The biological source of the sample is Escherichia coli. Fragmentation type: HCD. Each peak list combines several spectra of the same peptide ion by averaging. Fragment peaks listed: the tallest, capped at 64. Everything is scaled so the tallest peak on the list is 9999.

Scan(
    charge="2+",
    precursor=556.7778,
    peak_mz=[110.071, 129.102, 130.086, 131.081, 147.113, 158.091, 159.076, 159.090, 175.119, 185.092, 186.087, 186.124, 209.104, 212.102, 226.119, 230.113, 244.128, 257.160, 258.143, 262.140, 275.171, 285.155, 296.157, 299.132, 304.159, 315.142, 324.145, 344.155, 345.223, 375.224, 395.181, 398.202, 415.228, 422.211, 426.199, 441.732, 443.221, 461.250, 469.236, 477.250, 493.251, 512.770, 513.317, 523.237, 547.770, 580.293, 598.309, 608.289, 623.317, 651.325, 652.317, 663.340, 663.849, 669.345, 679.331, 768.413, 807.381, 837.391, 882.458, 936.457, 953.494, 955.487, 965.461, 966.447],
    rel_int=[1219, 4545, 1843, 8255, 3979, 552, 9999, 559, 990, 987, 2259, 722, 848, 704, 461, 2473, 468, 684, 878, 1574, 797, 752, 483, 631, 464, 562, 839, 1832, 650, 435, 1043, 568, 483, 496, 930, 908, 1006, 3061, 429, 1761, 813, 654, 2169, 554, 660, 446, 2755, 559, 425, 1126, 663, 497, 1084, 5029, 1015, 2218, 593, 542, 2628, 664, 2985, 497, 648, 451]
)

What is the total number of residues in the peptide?
Number of residues: 10.

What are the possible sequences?
SAAS[Formyl]VAHWQK
Certainty: high
Could also be: -

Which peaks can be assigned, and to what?
159.076 is b2; 131.081 is a2; 669.345 is y5; 129.102 is y1-18; 147.113 is y1; 461.250 is y3; 598.309 is y4; 230.113 is b3; 768.413 is y6; 130.086 is y1-17; 110.071 is immonium H; 395.181 is internal AHW; 426.199 is b5-18; 258.143 is y2-17; 209.104 is internal AH; 324.145 is internal HW; 275.171 is y2; 212.102 is b3-18; 257.160 is y2-18; 547.770 is precursor-18^2+; 315.142 is internal WQ; 159.090 is immonium W; 523.237 is internal AHWQ; 966.447 is b9; 580.293 is y4-18